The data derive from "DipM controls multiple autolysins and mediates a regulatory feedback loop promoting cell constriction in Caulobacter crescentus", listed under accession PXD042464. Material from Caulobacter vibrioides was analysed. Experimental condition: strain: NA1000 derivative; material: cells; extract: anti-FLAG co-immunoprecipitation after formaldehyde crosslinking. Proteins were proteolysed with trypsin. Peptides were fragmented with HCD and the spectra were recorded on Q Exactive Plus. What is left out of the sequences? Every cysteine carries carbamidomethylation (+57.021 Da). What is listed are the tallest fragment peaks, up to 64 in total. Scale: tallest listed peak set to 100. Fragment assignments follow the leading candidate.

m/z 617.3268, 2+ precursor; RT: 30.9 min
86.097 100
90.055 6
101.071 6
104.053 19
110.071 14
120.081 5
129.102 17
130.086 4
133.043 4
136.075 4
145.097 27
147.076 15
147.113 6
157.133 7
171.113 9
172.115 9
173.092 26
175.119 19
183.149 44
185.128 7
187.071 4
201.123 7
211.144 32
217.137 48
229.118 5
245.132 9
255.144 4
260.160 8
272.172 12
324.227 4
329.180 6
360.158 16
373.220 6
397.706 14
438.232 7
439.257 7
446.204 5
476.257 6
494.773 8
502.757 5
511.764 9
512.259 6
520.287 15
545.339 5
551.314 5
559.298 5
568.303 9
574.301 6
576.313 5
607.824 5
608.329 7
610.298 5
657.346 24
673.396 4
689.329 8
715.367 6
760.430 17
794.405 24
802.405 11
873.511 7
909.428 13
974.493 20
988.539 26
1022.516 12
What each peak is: 90.055 y1 | 147.076 y2 | 260.160 y3 | 173.092 b2 | 974.493 b10 | 568.303 b6-H2O | 145.097 a2 | 86.097 Imm-L/I | 136.075 Imm-Y
Top candidate: TALDKGGPYALGA
Match probability: 90%
Precursor mass error: -0.9 ppm | Intensity explained: 26% | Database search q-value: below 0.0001 | Protein: glutathione transferase (CCNA_03185, A0A0H3CBN5) | Taxon: Caulobacter vibrioides | Measured neutral mass: 1232.639 Da | Residues the ladder does not order: T1-A2, L3-A10